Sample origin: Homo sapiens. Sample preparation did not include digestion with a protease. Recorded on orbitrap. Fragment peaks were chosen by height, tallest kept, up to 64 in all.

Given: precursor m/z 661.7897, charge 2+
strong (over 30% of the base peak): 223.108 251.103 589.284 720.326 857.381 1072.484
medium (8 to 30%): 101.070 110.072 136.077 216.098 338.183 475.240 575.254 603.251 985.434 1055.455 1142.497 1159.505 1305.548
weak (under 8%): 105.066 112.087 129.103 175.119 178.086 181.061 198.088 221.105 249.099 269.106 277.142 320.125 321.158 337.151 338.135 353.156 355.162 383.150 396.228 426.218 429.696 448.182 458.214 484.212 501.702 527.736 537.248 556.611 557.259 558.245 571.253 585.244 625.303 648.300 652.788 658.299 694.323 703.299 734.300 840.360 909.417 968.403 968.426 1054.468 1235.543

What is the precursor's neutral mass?
1321.565 Da, calculated as (m/z − 1.00728) × 2.

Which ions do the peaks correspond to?
| m/z | ion |
|---|---|
| 338.183 | y(2) |
| 475.240 | y(3) |
| 589.284 | y(4) |
| 720.326 | y(5) |
| 857.381 | y(6) |
| 985.434 | y(7) |
| 1072.484 | y(8) |
| 1235.543 | y(9) |
| 251.103 | b(2) |
| 338.135 | b(3) |
| 603.251 | b(5) |
| 734.300 | b(6) |
| 571.253 | b(9)^2 |
| 321.158 | y(2)-NH3 |
| 458.214 | y(3)-NH3 |
| 703.299 | y(5)-NH3 |
| 840.360 | y(6)-NH3 |
| 968.426 | y(7)-NH3 |
| 1054.468 | y(8)-H2O |
| 1055.455 | y(8)-NH3 |
| 527.736 | y(8)-H2O^2 |
| 320.125 | b(3)-H2O |
| 448.182 | b(4)-H2O |
| 585.244 | b(5)-H2O |
| 223.108 | a(2) |
| 575.254 | a(5) |
| 652.788 | precursor-H2O^2 |
| 198.088 | int(SQ-H2O) |
| 216.098 | int(SQ) |
| 269.106 | int(HM) |
| 353.156 | int(SQH) |
| 383.150 | int(HMN) |
| 101.070 | imm Q |
| 110.072 | imm H |
| 112.087 | imm R-NH3 |
| 136.077 | imm Y |

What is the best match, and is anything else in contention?
SYSQHMNHRY
Est. probability: 99%

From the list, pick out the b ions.
b2, b3, b5, b6 and b9.

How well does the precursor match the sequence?
A theoretical m/z of 661.7884 puts the error at +2.0 ppm.

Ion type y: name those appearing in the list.
y2, y3, y4, y5, y6, y7, y8 and y9.